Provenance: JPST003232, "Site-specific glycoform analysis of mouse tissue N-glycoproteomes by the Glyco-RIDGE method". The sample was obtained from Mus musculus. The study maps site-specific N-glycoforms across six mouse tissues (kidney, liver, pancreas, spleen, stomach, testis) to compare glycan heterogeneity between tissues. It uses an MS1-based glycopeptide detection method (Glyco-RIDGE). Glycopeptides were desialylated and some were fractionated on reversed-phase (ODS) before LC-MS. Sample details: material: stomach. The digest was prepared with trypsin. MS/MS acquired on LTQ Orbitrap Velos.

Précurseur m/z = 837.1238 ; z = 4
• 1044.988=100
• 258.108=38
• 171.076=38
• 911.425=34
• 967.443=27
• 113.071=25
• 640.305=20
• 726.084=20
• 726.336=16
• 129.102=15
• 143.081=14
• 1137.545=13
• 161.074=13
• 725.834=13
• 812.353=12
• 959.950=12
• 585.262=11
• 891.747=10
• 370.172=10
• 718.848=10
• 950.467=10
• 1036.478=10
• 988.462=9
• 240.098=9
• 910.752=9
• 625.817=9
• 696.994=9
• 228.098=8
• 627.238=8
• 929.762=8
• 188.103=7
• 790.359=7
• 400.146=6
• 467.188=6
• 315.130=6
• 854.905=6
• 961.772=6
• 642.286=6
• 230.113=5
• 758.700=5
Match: GMP(+15.99)GSP(+15.99)GGP(+15.99)GNDGKP(+15.99)GPP(+15.99)GSQGESGRP(+15.99)GP(+15.99)PGPSGPR - 0.20; alternatively GM(+15.99)PGSP(+15.99)GGP(+15.99)GNDGKP(+15.99)GPP(+15.99)GSQGESGRP(+15.99)GPP(+15.99)GPSGPR - 0.15
The peaks do not settle the modification site.
Precursor neutral mass: 3344.466 Da
Ions assigned (top candidate):
- y10, 950.467
- y13++, 625.817
- y15++, 718.848
- y18++, 854.905
- y19++, 911.425
- y20++, 959.950
- y20+++, 640.305
- y21++, 988.462
- y22++, 1044.988
- y22+++, 696.994
- y24++, 1137.545
- y24+++, 758.700
- y28+++, 891.747
- y29+++, 910.752
- y30+++, 929.762
- y31+++, 967.443
- y22-NH3++, 1036.478
- a2, 161.074
- internal P(+15.99)G-CO, 143.081
- internal P(+15.99)G, 171.076
- internal P(+15.99)GG, 228.098
- internal P(+15.99)GS-H2O, 240.098
- internal P(+15.99)GS, 258.108
- internal QGE, 315.130
- internal P(+15.99)GND, 400.146
- internal P(+15.99)GNDGK, 585.262